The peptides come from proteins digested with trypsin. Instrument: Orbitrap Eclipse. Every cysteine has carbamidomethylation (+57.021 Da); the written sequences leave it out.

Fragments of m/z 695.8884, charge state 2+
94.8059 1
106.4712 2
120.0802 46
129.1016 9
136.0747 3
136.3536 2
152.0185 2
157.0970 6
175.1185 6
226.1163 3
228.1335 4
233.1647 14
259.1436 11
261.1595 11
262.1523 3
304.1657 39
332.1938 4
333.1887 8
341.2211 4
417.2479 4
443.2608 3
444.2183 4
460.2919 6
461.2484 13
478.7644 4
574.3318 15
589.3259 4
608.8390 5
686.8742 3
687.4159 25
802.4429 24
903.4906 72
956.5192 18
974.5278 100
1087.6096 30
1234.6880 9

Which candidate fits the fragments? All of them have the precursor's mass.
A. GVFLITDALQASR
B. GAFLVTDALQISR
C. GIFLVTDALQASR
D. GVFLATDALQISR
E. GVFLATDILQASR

The peptide is GVFLATDILQASR (E).

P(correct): 99%
Peak assignments:
120.0802 → imm(F)
129.1016 → a2
157.0970 → b2
175.1185 → y1
233.1647 → int(FL-CO)
261.1595 → int(FL)
262.1523 → y2
304.1657 → b3
333.1887 → y3
417.2479 → b4
444.2183 → y4-NH3
461.2484 → y4
478.7644 → y9-H2O++
574.3318 → y5
589.3259 → b6
608.8390 → y11-H2O++
686.8742 → p-H2O++
687.4159 → y6
802.4429 → y7
903.4906 → y8
956.5192 → y9-H2O
974.5278 → y9
1087.6096 → y10
1234.6880 → y11